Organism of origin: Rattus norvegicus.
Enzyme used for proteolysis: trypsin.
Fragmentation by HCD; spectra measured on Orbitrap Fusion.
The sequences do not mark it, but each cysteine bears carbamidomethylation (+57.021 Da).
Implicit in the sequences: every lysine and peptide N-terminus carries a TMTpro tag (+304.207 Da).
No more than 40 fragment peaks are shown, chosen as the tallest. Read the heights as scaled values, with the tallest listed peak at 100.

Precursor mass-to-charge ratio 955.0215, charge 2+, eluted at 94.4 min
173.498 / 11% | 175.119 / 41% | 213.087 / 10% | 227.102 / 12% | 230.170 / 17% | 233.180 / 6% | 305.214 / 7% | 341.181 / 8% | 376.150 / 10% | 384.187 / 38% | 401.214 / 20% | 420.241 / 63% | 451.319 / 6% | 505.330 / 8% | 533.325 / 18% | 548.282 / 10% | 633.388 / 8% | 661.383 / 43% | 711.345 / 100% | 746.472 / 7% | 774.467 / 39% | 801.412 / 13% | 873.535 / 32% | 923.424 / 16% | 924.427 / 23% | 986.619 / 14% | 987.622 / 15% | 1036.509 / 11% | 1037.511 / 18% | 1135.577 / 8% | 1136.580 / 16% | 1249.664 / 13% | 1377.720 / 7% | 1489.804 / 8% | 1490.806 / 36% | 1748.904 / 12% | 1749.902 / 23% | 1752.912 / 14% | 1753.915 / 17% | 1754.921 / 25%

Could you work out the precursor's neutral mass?
The calculation (m/z − 1.00728) × 2 returns 1908.028 Da.

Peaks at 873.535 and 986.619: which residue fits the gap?
Observed 113.084, residue mass 113.084, matched to leucine or isoleucine (L/I).

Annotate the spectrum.
- 175.119: y1 +R
- 401.214: y3 +PE
- 548.282: y4 +F
- 711.345: y5 +Y
- 923.424: y7 +PD
- 1036.509: y8 +L
- 1135.577: y9 +V
- 1489.804: y12 +LQL
- 420.241: b1 +D
- 533.325: b2 +L
- 661.383: b3 +Q
- 774.467: b4 +L
- 873.535: b5 +V
- 986.619: b6 +L
- 384.187: y3-NH3
- 1490.806: b10-H2O
- 505.330: a2
- 633.388: a3
- 746.472: a4
- 213.087: int(PD)
- 227.102: int(PE)
- 376.150: int(PDY)
- 305.214: intact tag
- 987.622: b6 iso1

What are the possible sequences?
DLQLVLPDYFPER
Probability: 99%